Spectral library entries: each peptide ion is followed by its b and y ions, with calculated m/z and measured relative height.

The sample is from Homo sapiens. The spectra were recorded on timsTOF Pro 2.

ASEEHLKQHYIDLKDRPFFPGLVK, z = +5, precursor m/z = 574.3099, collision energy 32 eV
  359.265 44 <y3>
  416.287 44 <y4>
  452.768 54 <y8²⁺>
  513.340 59 <y5>
  530.762 44 <b9²⁺>
  530.819 95 <y9²⁺>
  554.221 48 <b5>
  588.332 38 <y10²⁺>
  612.294 33 <b10²⁺>
  652.380 70 <y11²⁺>
  660.408 38 <y6>
  667.305 57 <b6>
  668.836 53 <b11²⁺>
  708.922 78 <y12²⁺>
  726.349 100 <b12²⁺>
  766.435 98 <y13²⁺>
  782.891 28 <b13²⁺>
  795.400 36 <b7>
  807.476 27 <y7>
  822.977 82 <y14²⁺>
  904.509 91 <y15²⁺>
  904.529 51 <y8>
  923.458 29 <b8>
  973.038 50 <y16²⁺>
  1037.068 16 <y17²⁺>
  1060.517 14 <b9>
  1060.630 21 <y9>
  1101.115 36 <y18²⁺>
  1157.657 20 <y19²⁺>
  1175.657 16 <y10>
  1255.135 34 <b21²⁺>
  1303.752 50 <y11>
  1451.691 27 <b12>

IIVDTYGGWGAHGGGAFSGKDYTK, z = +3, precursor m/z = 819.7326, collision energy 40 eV
  227.175 41 <b2>
  441.271 33 <b4>
  526.251 36 <y4>
  542.318 64 <b5>
  662.818 73 <y13²⁺>
  711.367 29 <y6>
  726.847 68 <y15²⁺>
  762.403 63 <b7>
  798.399 68 <y7>
  819.425 54 <b8>
  819.887 63 <y16²⁺>
  848.397 70 <y17²⁺>
  876.908 66 <y18²⁺>
  945.468 15 <y8>
  958.440 48 <y19²⁺>
  1008.964 56 <y20²⁺>
  1066.477 100 <y21²⁺>
  1116.011 99 <y22²⁺>
  1130.548 25 <y11>
  1133.563 46 <b11>
  1172.553 56 <y23²⁺>
  1187.569 15 <y12>
  1324.628 44 <y13>
  1695.787 18 <y17>

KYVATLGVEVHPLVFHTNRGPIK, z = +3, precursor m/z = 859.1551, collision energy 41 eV
  391.234 65 <b3>
  414.271 100 <y4>
  462.271 53 <b4>
  535.299 64 <y9²⁺>
  563.319 32 <b5>
  599.335 55 <b11²⁺>
  676.403 65 <b6>
  689.901 51 <y12²⁺>
  733.424 33 <b7>
  753.938 69 <b14²⁺>
  758.431 75 <y13²⁺>
  785.463 59 <y7>
  807.965 43 <y14²⁺>
  832.493 33 <b8>
  872.486 40 <y15²⁺>
  922.021 47 <y16²⁺>
  922.522 85 <y8>
  950.531 92 <y17²⁺>
  961.535 58 <b9>
  1003.547 55 <b18²⁺>
  1007.073 75 <y18²⁺>
  1057.597 73 <y19²⁺>
  1060.604 45 <b10>
  1069.590 8 <y9>
  1093.116 73 <y20²⁺>
  1142.650 8 <y21²⁺>
  1168.659 28 <y10>
  1197.663 20 <b11>
  1224.182 34 <y22²⁺>
  1281.743 15 <y11>
  1378.795 31 <y12>

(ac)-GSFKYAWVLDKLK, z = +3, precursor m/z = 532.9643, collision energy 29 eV
  252.163 18 <y4²⁺>
  308.705 17 <y5²⁺>
  348.671 29 <b6²⁺>
  358.239 26 <y6²⁺>
  388.292 22 <y3>
  441.711 33 <b7²⁺>
  451.279 7 <y7²⁺>
  491.245 24 <b8²⁺>
  503.319 19 <y4>
  616.403 100 <y5>
  625.298 12 <b5>
  669.348 17 <b11²⁺>
  696.335 12 <b6>
  715.471 42 <y6>
  725.890 19 <b12²⁺>
  882.414 49 <b7>
  901.551 53 <y7>
  972.588 15 <y8>
  981.483 10 <b8>
  1094.567 13 <b9>
  1209.594 9 <b10>

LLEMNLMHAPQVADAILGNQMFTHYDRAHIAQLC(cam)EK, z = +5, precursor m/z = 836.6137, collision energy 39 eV
  227.175 36 <b2>
  276.155 37 <y2>
  356.218 87 <b3>
  436.186 91 <y3>
  491.746 53 <b8²⁺>
  549.270 38 <y4>
  575.791 94 <b10²⁺>
  601.301 16 <b5>
  639.820 46 <b11²⁺>
  689.354 73 <b12²⁺>
  714.385 34 <b6>
  724.873 50 <b13²⁺>
  748.366 57 <y6>
  752.372 42 <y12²⁺>
  782.387 100 <b14²⁺>
  817.905 36 <b15²⁺>
  820.902 65 <y13²⁺>
  845.426 15 <b7>
  871.426 32 <y14²⁺>
  874.447 8 <b16²⁺>
  944.960 42 <y15²⁺>
  1010.480 49 <y16²⁺>
  1053.522 18 <b9>
  1074.509 63 <y17²⁺>
  1131.531 74 <y18²⁺>
  1150.575 54 <b10>
  1160.042 65 <y19²⁺>
  1216.583 70 <y20²⁺>
  1273.126 70 <y21²⁺>
  1278.633 25 <b11>
  1308.644 58 <y22²⁺>